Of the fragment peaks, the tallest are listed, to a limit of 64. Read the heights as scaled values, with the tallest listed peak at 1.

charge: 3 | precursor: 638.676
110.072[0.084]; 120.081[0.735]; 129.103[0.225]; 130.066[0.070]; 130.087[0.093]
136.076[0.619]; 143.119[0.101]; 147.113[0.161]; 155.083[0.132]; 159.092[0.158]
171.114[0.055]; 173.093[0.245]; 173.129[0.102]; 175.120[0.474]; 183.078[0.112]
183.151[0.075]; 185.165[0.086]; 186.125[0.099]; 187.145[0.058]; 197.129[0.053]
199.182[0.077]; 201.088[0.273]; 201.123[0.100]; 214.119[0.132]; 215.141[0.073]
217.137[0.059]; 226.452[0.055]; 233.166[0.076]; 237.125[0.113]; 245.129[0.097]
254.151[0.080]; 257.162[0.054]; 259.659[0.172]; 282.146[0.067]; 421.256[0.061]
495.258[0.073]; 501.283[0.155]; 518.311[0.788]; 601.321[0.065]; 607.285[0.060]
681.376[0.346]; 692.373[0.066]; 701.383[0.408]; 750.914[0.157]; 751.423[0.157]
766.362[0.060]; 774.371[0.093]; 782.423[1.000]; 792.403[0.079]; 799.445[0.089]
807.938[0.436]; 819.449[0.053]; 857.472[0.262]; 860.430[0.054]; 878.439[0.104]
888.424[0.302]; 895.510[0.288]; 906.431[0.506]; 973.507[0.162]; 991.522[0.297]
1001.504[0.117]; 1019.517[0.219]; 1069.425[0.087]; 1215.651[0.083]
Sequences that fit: none found

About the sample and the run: Protein cleavage by trypsin. How were the ions fragmented? By HCD.